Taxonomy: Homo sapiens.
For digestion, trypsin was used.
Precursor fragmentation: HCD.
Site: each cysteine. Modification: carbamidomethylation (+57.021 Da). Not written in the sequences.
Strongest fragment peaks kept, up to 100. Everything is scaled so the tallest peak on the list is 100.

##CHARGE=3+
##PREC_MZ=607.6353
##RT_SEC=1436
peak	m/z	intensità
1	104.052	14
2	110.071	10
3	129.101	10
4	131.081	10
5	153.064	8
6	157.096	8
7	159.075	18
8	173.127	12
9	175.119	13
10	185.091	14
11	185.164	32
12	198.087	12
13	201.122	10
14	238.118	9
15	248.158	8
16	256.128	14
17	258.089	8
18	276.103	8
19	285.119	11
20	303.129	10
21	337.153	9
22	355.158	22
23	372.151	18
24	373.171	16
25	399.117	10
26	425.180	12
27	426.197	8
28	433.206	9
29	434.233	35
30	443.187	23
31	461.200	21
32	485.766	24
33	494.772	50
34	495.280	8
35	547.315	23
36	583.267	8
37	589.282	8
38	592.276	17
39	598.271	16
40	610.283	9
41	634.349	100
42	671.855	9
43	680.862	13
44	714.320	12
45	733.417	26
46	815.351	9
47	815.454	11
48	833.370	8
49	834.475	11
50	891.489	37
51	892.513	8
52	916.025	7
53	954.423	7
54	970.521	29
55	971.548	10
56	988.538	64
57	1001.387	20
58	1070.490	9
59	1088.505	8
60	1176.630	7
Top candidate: ASGSSAPSSTPGTVSLSTAR (99%)
Modified residues: none; Mass error: -3.9 ppm; Backbone bonds with an ion: 12 of 19; Source protein: Mucin-5AC (MUC5AC, P98088); Organism: Homo sapiens; Neutral mass: 1819.884 Da; Residues the ladder does not order: A1-S2, G3-S4, S5-A6, P7-S8, S9-T10, S17-A19
Assigned peaks:
131.081,a2
157.096,int(PS-CO)
159.075,b2
173.127,int(TV-CO)
175.119,y1
185.091,int(PS)
198.087,b3-H2O
201.122,int(TV)
238.118,int(SAP-H2O)
256.128,int(SAP)
285.119,b4-H2O
303.129,b4
372.151,b5-H2O
373.171,int(PSST)
433.206,a6
434.233,y4
443.187,b6-H2O
461.200,b6
485.766,y10-H2O²⁺
494.772,y10²⁺
547.315,y5
634.349,y6
671.855,y14-H2O²⁺
680.862,y14²⁺
714.320,b9-H2O
733.417,y7
815.351,b10-H2O
833.370,b10
834.475,y8
891.489,y9
970.521,y10-H2O
988.538,y10
1070.490,b13-H2O
1088.505,b13
1176.630,y12